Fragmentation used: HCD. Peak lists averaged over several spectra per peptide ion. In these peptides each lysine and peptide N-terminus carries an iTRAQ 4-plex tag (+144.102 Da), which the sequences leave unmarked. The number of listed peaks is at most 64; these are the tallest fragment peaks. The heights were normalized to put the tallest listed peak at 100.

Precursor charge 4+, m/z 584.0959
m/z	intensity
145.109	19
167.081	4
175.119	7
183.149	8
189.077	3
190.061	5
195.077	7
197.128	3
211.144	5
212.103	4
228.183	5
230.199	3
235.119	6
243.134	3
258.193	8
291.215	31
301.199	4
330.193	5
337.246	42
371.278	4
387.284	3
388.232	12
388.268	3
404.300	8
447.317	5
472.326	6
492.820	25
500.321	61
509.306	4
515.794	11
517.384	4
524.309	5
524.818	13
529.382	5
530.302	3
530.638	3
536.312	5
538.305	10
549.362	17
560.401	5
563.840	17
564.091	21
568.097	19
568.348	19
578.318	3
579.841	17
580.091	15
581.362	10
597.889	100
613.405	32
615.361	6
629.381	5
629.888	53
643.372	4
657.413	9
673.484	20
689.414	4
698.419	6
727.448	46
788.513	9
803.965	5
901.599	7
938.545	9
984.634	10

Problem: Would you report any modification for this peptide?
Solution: Modified: yes (oxidation on M11).

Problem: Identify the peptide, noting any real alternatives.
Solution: ILEINPNHPIM[Oxidation]IDLLKR (0.99)

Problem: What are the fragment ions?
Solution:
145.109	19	cleaved tag
167.081	4	unknown
175.119	7	y1
183.149	8	int(PI-CO)
189.077	3	unknown
190.061	5	unknown
195.077	7	unknown
197.128	3	unknown
211.144	5	int(PI)
212.103	4	int(NP)
228.183	5	unknown
230.199	3	a1
235.119	6	int(HP)
243.134	3	int(LE)
258.193	8	b1
291.215	31	unknown
301.199	4	unknown
330.193	5	unknown
337.246	42	y4++
371.278	4	b2
387.284	3	unknown
388.232	12	unknown
388.268	3	unknown
404.300	8	unknown
447.317	5	y2
472.326	6	a3
492.820	25	y7-CH4SO++
500.321	61	b3
509.306	4	unknown
515.794	11	unknown
517.384	4	unknown
524.309	5	unknown
524.818	13	y7++
529.382	5	unknown
530.302	3	unknown
530.638	3	unknown
536.312	5	y12+++
538.305	10	b8++
549.362	17	y8-CH4SO++
560.401	5	y3
563.840	17	unknown
564.091	21	unknown
568.097	19	precursor-CH4SO++++
568.348	19	precursor-CH4SO++++ isotope
578.318	3	b9-NH3++
579.841	17	precursor-NH3++++
580.091	15	precursor-NH3++++ isotope
581.362	10	y8++
597.889	100	y9-CH4SO++
613.405	32	b4
615.361	6	unknown
629.381	5	unknown
629.888	53	y9++
643.372	4	b10++
657.413	9	unknown
673.484	20	y4
689.414	4	y10-H2O++
698.419	6	y10++
727.448	46	b5
788.513	9	y5
803.965	5	y12++
901.599	7	y6
938.545	9	b7
984.634	10	y7-CH4SO

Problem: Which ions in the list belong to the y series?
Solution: y1, y2, y3, y4, y5, y6, y7, y8, y9, y10 and y12.

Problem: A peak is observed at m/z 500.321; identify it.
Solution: At m/z 500.321: b3, corresponding to the first 3 residues (ILE), charge 1+.

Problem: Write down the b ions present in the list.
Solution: b1, b2, b3, b4, b5, b7, b8 and b10.